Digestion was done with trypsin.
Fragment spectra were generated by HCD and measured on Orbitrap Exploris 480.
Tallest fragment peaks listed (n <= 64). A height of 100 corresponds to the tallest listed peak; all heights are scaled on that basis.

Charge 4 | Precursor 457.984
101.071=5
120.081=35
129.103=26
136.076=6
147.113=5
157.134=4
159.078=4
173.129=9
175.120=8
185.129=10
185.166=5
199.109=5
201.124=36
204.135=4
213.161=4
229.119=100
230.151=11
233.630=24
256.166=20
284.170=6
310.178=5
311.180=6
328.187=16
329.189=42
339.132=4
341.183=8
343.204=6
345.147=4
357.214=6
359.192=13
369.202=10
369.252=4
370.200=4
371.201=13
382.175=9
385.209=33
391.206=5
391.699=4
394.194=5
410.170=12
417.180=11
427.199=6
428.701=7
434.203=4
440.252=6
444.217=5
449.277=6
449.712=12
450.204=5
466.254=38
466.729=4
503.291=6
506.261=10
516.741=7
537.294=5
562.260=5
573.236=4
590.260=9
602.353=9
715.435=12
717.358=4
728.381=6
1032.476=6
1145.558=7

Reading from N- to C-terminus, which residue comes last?
Arginine, i.e. R.

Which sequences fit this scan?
{"TGSQFPREELFAPGHR": 0.99}

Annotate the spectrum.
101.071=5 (imm. Q)
120.081=35 (imm. F)
129.103=26 (n/a)
136.076=6 (n/a)
147.113=5 (n/a)
157.134=4 (n/a)
159.078=4 (b2)
173.129=9 (n/a)
175.120=8 (y1)
185.129=10 (n/a)
185.166=5 (n/a)
199.109=5 (n/a)
201.124=36 (n/a)
204.135=4 (n/a)
213.161=4 (n/a)
229.119=100 (n/a)
230.151=11 (n/a)
233.630=24 (y4++)
256.166=20 (n/a)
284.170=6 (n/a)
310.178=5 (n/a)
311.180=6 (n/a)
328.187=16 (n/a)
329.189=42 (n/a)
339.132=4 (n/a)
341.183=8 (n/a)
343.204=6 (n/a)
345.147=4 (n/a)
357.214=6 (n/a)
359.192=13 (n/a)
369.202=10 (y3)
369.252=4 (n/a)
370.200=4 (n/a)
371.201=13 (n/a)
382.175=9 (n/a)
385.209=33 (n/a)
391.206=5 (n/a)
391.699=4 (n/a)
394.194=5 (n/a)
410.170=12 (n/a)
417.180=11 (n/a)
427.199=6 (n/a)
428.701=7 (n/a)
434.203=4 (n/a)
440.252=6 (n/a)
444.217=5 (n/a)
449.277=6 (n/a)
449.712=12 (n/a)
450.204=5 (n/a)
466.254=38 (y4)
466.729=4 (n/a)
503.291=6 (n/a)
506.261=10 (n/a)
516.741=7 (b9++)
537.294=5 (y5)
562.260=5 (n/a)
573.236=4 (n/a)
590.260=9 (n/a)
602.353=9 (n/a)
715.435=12 (n/a)
717.358=4 (n/a)
728.381=6 (y12++)
1032.476=6 (b9)
1145.558=7 (b10)

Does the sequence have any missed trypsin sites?
The count is 1, after R7.

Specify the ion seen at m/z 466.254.
The signal at m/z 466.254 is annotated y4: the last 4 residues (PGHR), charge 1+.

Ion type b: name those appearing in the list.
b2, b9 and b10.